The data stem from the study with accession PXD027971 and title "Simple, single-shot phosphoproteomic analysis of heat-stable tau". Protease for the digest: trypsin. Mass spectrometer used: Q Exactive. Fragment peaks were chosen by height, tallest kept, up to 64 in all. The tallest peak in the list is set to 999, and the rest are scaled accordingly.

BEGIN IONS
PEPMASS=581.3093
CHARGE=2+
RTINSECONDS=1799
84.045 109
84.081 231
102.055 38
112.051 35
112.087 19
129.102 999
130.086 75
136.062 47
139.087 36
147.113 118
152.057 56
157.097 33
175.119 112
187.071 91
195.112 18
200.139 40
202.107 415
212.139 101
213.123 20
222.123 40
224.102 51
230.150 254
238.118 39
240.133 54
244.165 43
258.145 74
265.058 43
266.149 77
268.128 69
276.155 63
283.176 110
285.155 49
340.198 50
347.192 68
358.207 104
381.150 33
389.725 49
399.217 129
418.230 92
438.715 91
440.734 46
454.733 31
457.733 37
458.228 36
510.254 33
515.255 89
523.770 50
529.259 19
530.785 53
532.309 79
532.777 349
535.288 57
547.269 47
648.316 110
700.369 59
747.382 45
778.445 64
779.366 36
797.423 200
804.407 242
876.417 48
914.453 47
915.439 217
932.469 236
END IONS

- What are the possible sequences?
  #1 TKQGVTEAAEK: 99%

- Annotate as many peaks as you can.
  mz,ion
147.113,y1+ +K
276.155,y2+ +E
347.192,y3+ +A
418.230,y4+ +A
547.269,y5+ +E
648.316,y6+ +T
747.382,y7+ +V
804.407,y8+ +G
932.469,y9+ +Q
530.785,y10++ +K
230.150,b2+ +TK
358.207,b3+ +Q
129.102,y1-H2O+
130.086,y1-NH3+
258.145,y2-H2O+
529.259,y5-H2O+
914.453,y9-H2O+
915.439,y9-NH3+
457.733,y9-H2O++
458.228,y9-NH3++
212.139,b2-H2O+
213.123,b2-NH3+
340.198,b3-H2O+
285.155,int. QGV
84.045,imm. E-H2O
84.081,imm. K-NH3
102.055,imm. E